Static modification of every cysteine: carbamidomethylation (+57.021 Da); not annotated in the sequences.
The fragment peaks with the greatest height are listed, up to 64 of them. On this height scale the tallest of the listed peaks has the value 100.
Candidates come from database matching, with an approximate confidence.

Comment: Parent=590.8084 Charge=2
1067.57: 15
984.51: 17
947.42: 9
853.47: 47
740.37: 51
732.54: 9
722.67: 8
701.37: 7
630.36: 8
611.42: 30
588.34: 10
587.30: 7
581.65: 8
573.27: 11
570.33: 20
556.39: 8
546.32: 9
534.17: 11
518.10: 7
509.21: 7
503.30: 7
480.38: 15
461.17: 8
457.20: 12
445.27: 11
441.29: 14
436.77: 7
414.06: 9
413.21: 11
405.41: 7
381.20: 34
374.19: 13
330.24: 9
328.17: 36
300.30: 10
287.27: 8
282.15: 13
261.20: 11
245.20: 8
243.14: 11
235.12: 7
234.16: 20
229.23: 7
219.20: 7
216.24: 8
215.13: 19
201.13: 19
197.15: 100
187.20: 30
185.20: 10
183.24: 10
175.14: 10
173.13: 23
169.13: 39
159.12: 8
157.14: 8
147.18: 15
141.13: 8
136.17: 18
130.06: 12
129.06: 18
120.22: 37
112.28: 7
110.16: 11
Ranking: unidentified

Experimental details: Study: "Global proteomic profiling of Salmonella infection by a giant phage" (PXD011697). Conditions of this sample: organism: Salmonella enterica serovar Typhimurium; material: cells; medium: M9CA medium with glucose. The peptides result from digestion with trypsin. Instrument used: Orbitrap Fusion Lumos. Fragment tolerance: 0.5 m/z.